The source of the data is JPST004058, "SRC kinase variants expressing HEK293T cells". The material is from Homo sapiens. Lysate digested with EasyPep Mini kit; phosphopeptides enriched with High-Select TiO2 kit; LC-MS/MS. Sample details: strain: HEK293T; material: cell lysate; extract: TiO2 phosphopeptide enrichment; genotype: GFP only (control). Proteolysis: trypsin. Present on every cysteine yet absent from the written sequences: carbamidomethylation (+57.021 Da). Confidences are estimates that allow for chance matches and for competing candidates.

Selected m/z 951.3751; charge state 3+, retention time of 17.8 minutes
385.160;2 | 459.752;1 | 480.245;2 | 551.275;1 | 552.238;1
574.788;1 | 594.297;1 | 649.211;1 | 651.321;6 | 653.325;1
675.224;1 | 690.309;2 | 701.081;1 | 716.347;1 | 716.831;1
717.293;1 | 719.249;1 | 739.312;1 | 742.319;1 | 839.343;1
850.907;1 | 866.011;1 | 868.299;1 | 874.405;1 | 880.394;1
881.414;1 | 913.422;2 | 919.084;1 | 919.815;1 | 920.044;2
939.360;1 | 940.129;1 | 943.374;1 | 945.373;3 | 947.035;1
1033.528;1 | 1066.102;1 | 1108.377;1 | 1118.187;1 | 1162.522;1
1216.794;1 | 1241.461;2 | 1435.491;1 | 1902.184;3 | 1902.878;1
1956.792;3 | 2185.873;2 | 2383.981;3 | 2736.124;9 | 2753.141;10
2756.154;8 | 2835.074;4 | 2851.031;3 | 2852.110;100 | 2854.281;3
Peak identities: 459.75 [y8++], 649.21 [b5-H2O], 651.32 [y12++], 945.37 [parent-H2O+++], 1033.53 [y9], 1241.46 [y22++], 2185.87 [y20], 2383.98 [y22-H3PO4], 2852.11 [parent]
Potential peptides:
- EQLS[+79.9663]ETEGS[+79.9663]GEDEPGNDPSETTQKK - 30%
- EQLS[+79.9663]ET[+79.9663]EGSGEDEPGNDPSETTQKK - 20%
- EQLSET[+79.9663]EGS[+79.9663]GEDEPGNDPSETTQKK - 10%
The fragments leave the site open.